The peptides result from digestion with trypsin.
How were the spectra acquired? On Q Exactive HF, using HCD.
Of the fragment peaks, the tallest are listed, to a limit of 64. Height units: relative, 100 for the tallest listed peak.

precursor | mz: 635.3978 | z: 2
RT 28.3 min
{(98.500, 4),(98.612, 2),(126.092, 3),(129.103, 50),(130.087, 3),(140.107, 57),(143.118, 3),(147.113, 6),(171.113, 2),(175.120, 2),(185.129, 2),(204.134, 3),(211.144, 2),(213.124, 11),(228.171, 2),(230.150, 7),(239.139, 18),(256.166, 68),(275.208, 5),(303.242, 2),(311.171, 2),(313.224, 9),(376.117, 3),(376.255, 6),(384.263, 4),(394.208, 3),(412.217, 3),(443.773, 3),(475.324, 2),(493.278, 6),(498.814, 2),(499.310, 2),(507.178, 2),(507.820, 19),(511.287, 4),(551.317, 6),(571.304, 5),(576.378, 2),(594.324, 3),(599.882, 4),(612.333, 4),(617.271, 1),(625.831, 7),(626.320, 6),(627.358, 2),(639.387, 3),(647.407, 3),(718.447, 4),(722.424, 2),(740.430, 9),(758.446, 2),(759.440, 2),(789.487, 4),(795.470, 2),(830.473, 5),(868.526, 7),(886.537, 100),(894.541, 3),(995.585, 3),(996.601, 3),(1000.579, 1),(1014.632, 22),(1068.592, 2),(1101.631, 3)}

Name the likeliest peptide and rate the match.
AKLANPSIVTKK, 85%; AKLAPNSIVTKK, 10%
Two adjacent residues could be the other way round.

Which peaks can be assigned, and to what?
- y_8, 886.537
- y_1-H2O, 129.103
- b_3, 313.224
- y_8-H2O, 868.526
- y_1, 147.113
- y_3, 376.255
- y_2, 275.208
- b_4, 384.263
- y_11 2+, 599.882
- y_8 2+, 443.773
- b_9, 894.541
- b_10, 995.585
- y_1-NH3, 130.087
- internal NPSI, 412.217
- y_4, 475.324
- b_8, 795.470

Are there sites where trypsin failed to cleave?
The chain stayed uncut after K2 and K11, which makes 2.

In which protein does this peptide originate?
DNA polymerase zeta catalytic subunit (REV3L, O60673), residues 1179 to 1190.

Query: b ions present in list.
b3, b4, b8, b9 and b10.

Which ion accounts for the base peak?
The ion y_8 gives the peak at m/z 886.537; it corresponds to the last 8 residues (NPSIVTKK), charge 1+.